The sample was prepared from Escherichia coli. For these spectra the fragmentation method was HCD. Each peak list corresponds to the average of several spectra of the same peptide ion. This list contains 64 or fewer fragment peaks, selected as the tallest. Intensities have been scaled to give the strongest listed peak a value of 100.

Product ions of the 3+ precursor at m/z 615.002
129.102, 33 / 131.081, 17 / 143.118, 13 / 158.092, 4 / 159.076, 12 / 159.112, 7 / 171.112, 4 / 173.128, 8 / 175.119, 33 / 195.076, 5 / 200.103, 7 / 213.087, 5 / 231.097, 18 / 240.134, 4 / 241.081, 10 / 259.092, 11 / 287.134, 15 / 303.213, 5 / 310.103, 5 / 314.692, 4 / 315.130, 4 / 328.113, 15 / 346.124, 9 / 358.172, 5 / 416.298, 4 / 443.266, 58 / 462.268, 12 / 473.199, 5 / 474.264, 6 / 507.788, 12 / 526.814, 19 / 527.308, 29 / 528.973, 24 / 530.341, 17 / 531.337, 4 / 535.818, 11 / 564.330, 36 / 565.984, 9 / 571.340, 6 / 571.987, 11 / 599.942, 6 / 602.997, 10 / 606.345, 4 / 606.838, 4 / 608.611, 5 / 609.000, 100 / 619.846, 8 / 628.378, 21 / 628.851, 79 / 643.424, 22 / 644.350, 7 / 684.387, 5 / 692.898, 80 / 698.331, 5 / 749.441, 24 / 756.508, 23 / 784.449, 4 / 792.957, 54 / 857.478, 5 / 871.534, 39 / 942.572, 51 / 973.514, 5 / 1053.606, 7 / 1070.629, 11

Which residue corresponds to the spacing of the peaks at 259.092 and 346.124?
Delta = 87.032; match: serine (S) (residue mass 87.032).

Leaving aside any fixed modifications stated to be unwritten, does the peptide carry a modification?
None to report.

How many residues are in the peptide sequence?
A total of 16 residues.

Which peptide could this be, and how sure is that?
EESLKEIETRPGSIVR [99%]

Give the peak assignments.
175.119,y1
628.378,y6
314.692,y6^2+
443.266,y8^2+
507.788,y9^2+
564.330,y10^2+
628.851,y11^2+
692.898,y12^2+
749.441,y13^2+
792.957,y14^2+
528.973,y14^3+
857.478,y15^2+
571.987,y15^3+
259.092,b2
346.124,b3
158.092,y1-17
619.846,y11-18^2+
684.387,y12-17^2+
241.081,b2-18
328.113,b3-18
698.331,b6-18
231.097,a2
609.000,precursor-18^3+